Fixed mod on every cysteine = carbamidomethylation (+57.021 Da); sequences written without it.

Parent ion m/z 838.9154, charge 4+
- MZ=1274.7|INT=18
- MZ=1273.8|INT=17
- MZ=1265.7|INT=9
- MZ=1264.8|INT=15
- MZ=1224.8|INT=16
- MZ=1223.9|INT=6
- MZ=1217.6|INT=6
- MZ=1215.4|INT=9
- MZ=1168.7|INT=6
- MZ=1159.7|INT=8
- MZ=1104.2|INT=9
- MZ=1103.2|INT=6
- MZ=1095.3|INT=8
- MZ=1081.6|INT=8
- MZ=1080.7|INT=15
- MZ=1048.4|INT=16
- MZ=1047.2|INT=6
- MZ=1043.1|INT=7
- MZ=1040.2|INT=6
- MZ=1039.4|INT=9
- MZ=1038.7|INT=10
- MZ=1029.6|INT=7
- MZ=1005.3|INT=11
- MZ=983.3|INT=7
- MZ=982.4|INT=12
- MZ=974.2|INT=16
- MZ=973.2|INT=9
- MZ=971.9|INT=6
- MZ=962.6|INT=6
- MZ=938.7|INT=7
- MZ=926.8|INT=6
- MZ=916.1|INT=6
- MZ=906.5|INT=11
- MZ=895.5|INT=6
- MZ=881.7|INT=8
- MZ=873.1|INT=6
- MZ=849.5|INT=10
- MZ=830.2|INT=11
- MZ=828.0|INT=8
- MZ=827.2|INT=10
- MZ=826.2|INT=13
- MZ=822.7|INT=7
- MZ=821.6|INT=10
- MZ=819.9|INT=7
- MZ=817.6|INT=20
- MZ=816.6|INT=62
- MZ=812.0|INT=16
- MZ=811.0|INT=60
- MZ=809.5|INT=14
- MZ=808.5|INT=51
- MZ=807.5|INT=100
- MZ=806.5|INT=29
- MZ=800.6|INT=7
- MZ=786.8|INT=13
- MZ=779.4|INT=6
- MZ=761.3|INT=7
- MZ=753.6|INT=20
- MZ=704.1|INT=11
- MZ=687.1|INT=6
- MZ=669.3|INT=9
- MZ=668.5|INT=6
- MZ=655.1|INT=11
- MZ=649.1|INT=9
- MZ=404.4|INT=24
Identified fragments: 404.4: y7++ | 668.5: b12++ | 704.1: b13++ | 753.6: b14++ | 779.4: b7-H2O | 807.5: y7 | 808.5: y7 isotope | 881.7: b16++ | 906.5: y8 | 938.7: b17++ | 974.2: y17++ | 982.4: b18++ | 1005.3: y27+++ | 1029.6: b19-H2O++ | 1038.7: b19++ | 1048.4: y28+++ | 1080.7: y29+++ | 1095.3: y20++ | 1103.2: b20++ | 1264.8: b23-H2O++ | 1273.8: b23++
Leading candidate: IPETLENEHTGNAVQQNSIENQVPPETHVK
Estimated confidence: 0.99
Calculated mass: 3351.6331 Da
Bond coverage: 14 of 29
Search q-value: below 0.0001

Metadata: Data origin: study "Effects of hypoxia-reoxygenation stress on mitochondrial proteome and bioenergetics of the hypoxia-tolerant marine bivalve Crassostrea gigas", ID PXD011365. Sample from Magallana gigas. Recorded for this sample: material: gill mitochondria; extract: phosphoprotein-enriched mitochondrial proteins. Digestion enzyme: trypsin. The fragment scans are low resolution (about ±0.5 m/z).